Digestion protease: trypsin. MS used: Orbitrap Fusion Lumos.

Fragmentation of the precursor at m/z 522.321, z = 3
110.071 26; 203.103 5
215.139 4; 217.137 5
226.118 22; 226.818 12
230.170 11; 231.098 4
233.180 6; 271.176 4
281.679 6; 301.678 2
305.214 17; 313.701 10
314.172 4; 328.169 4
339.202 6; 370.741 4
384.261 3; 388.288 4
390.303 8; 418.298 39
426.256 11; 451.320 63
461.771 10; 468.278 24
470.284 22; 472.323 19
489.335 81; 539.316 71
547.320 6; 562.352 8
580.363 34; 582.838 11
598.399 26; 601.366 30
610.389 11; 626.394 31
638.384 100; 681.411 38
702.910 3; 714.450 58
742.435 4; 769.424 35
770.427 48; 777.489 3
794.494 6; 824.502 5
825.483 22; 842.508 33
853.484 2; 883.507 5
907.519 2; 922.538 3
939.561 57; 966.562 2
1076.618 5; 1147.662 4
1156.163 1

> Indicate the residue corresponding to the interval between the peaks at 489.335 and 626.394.
Spacing 137.059 -> histidine (H), residue mass 137.059.

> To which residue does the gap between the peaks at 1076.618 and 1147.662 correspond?
Observed difference: 71.044. Matching residue: alanine (A). Residue mass: 71.037.

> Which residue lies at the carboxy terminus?
Arginine (R).

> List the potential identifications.
[TMTpro]-LAHPQLEALLR
Assignment confidence: 99%

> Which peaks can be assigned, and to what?
b2 at 489.335; y6 at 714.450; y8 at 939.561; b1 at 418.298; y7 at 842.508; b3 at 626.394; y5 at 601.366; a3 at 598.399; immonium H at 110.071; internal-PQ at 226.118; y8²⁺ at 470.284; y7-NH3 at 825.483; y4 at 472.323; cleaved tag at 305.214; b5²⁺ at 426.256; b8²⁺ at 582.838; y8-NH3²⁺ at 461.771; b3²⁺ at 313.701; a1 at 390.303; b7²⁺ at 547.320; internal-PQL at 339.202; y9 at 1076.618; y7-H2O at 824.502; y10 at 1147.662; y2-NH3 at 271.176; internal-LEA at 314.172; y3-NH3 at 384.261; y8-NH3 at 922.538
Probable second peptide in the scan: [TMTpro]-YAVMLTEK[TMTpro]/3 at m/z 521.64, with y1 at 451.320; b2 at 539.316; y2 at 580.363; b3 at 638.384; y3 at 681.411; b4 at 769.424; y4 at 794.494